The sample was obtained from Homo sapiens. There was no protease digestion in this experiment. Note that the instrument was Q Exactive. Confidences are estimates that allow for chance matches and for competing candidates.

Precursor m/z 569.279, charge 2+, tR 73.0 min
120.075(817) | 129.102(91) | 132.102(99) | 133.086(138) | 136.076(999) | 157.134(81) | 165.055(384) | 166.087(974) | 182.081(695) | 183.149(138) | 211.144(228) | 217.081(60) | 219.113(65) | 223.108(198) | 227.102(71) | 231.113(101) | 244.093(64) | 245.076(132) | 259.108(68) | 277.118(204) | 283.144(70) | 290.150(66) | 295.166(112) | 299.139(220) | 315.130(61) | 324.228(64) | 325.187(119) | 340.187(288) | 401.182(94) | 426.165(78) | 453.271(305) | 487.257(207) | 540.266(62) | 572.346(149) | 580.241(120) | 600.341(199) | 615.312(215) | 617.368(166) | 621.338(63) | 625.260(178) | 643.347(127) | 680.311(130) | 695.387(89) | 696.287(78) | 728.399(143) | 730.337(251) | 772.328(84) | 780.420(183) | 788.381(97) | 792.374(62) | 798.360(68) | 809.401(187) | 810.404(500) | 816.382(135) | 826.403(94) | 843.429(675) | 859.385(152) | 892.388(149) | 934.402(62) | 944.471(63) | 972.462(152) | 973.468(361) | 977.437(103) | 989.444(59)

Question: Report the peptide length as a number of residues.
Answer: Length: 9 residues.

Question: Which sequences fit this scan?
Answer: IPLEFQDEF, 0.99

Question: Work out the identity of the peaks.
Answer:
- y1, 166.087
- b7, 843.429
- b4, 453.271
- int PLE, 340.187
- int PLEFQD, 730.337
- b2, 211.144
- int PLEFQ, 615.312
- int PLEF, 487.257
- y2-H2O, 277.118
- b5, 600.341
- b8, 972.462
- a5, 572.346
- b6, 728.399
- a2, 183.149
- b7-NH3, 826.403
- b3, 324.228
- a8, 944.471

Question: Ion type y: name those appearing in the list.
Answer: y1.

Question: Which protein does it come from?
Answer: Structural maintenance of chromosomes flexible hinge domain-containing protein 1 (SMCHD1, A6NHR9), residues 843 to 851.